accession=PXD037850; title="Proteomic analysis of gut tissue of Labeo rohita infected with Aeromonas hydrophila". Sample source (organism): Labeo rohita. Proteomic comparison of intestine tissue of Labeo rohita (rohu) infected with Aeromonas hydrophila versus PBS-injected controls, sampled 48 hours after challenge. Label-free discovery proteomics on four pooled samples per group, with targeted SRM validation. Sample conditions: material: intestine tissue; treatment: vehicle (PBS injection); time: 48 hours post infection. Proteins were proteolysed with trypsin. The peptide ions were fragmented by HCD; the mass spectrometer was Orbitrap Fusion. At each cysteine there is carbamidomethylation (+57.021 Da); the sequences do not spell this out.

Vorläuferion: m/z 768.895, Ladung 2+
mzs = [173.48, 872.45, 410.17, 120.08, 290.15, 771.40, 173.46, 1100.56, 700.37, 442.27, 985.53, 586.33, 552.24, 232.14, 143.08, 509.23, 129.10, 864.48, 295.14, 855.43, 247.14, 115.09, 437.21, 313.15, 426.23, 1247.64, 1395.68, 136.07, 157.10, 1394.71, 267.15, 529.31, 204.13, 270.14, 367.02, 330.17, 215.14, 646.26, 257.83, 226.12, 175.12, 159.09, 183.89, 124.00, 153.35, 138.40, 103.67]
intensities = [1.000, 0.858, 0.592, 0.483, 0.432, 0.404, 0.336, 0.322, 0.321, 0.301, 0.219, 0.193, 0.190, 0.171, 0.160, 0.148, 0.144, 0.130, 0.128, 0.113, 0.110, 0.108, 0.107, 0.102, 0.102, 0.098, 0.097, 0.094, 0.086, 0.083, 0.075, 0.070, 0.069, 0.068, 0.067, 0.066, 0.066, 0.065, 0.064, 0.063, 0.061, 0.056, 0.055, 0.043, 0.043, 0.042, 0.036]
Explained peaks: [(175.12, "y1+ +R"), (232.14, "y2+ +G"), (442.27, "y4+ +PI"), (529.31, "y5+ +S"), (586.33, "y6+ +G"), (700.37, "y7+ +N"), (771.40, "y8+ +A"), (872.45, "y9+ +T"), (985.53, "y10+ +I"), (1100.56, "y11+ +D"), (1247.64, "y12+ +F"), (143.08, "b1+ +(carb)-V"), (290.15, "b2+ +F"), (437.21, "b3+ +F"), (552.24, "b4+ +D"), (855.43, "y9-NH3+"), (115.09, "a1+"), (215.14, "IT internal"), (267.15, "FF-CO internal"), (295.14, "FF internal"), (330.17, "DIT internal"), (410.17, "FFD internal"), (120.08, "immonium F")]
Best match: (carb)-VFFDITANGSPIGR (highly likely)
Formula: C69H105N19O21 | Theoretical neutral mass: 1535.7732 Da | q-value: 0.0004 | Protein: Peptidyl-prolyl cis-trans isomerase (ROHU_024689, A0A498MHQ4) | Protein positions: 6-19 | Protein's organism: Labeo rohita